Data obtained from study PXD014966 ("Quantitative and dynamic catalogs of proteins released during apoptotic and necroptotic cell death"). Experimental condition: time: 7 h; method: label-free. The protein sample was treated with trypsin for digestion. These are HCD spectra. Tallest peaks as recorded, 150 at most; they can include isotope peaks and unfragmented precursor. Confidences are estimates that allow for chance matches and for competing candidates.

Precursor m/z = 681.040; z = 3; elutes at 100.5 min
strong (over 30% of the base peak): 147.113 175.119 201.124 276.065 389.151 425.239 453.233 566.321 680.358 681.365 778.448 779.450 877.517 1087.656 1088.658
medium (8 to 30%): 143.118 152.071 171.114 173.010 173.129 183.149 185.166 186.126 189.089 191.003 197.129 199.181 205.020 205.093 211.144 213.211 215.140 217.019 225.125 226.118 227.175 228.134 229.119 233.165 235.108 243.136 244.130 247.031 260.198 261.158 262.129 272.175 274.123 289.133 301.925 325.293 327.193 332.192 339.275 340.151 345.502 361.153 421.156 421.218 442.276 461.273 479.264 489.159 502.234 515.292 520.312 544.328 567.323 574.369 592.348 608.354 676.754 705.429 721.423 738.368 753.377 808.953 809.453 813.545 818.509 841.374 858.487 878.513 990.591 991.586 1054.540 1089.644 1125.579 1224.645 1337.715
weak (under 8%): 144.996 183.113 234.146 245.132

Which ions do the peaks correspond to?
- 147.113: y1+
- 197.129: a2+
- 225.125: b2+
- 260.198: y2+
- 340.151: b3+
- 389.151: internal LC[Carbamidomethyl]D
- 425.239: a4+
- 453.233: b4+
- 461.273: y4+
- 502.234: internal DLLC[Carbamidomethyl]
- 544.328: y10++
- 566.321: b5+
- 567.323: b5+ isotope
- 721.423: y6+
- 778.448: y7+
- 779.450: y7+ isotope
- 841.374: b7+
- 877.517: y8+
- 878.513: y8+ isotope
- 990.591: y9+
- 991.586: y9+ isotope
- 1087.656: y10+
- 1088.658: y10+ isotope

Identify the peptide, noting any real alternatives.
{"[Gln->pyro-Glu]-QLDLLC[Carbamidomethyl]DIPLVGFINSLK": "near certain, 99%"}